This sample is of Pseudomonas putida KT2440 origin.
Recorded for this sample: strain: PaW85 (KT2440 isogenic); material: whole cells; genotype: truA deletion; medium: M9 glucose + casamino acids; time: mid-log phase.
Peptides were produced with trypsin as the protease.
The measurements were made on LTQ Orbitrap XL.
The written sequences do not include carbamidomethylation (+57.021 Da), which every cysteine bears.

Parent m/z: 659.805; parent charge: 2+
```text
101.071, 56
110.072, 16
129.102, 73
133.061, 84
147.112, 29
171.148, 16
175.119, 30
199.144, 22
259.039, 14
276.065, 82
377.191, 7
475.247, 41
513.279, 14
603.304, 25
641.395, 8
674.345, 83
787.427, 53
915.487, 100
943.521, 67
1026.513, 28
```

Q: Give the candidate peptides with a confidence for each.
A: DCQGALAQAEQK - secure, 99%

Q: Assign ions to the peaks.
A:
mz,ion
147.112,y1
475.247,y4
603.304,y5
674.345,y6
787.427,y7
915.487,y9
276.065,b2
129.102,y1-H2O
1026.513,y10-NH3
101.071,Q immonium

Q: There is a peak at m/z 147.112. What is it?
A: The peak at m/z 147.112 is assigned to y1, which represents the last residue (K), charge 1+.

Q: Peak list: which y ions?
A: y1, y4, y5, y6, y7 and y9.

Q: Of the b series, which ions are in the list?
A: b2.